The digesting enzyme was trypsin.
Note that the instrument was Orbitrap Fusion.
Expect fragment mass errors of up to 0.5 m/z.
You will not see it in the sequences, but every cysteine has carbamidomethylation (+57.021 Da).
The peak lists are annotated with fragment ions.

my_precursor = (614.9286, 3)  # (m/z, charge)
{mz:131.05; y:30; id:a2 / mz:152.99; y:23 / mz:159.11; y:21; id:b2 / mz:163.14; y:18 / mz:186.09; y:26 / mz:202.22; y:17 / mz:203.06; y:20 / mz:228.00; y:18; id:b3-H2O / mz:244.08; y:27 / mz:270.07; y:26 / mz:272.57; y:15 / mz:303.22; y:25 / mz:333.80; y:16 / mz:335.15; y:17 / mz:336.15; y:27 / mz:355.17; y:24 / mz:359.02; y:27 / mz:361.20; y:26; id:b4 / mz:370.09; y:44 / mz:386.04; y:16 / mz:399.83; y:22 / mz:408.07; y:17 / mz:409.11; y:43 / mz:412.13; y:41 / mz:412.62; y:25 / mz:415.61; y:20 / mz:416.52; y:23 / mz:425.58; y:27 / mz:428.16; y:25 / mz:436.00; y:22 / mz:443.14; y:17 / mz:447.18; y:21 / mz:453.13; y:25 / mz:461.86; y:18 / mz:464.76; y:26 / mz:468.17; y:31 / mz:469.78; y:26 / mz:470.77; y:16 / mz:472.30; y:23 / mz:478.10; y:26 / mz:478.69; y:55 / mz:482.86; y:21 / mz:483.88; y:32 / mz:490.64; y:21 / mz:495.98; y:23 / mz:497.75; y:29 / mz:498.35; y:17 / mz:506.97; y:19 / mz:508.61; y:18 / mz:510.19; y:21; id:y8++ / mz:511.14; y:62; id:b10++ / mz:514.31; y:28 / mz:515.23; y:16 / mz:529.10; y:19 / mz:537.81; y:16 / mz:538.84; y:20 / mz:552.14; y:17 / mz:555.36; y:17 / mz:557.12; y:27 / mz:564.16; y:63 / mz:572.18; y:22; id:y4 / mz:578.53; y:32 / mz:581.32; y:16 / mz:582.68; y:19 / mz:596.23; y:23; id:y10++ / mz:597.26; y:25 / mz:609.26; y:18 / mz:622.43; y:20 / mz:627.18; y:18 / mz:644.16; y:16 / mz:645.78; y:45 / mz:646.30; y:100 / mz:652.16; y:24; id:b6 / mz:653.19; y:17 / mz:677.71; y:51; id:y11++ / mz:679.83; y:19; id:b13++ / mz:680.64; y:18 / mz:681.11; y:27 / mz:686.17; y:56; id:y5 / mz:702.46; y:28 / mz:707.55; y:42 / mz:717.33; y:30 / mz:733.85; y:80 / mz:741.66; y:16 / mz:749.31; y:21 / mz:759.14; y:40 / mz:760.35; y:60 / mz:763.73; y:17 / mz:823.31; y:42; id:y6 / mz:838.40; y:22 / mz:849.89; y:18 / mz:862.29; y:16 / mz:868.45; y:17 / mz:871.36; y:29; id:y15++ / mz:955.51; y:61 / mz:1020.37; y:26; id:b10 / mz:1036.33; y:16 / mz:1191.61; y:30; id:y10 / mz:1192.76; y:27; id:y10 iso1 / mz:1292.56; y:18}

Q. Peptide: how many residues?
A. The peptide is 16 residues long.

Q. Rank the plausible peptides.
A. TGSDQYGDPVHNSM(+15.99)YR
Confidence: 99%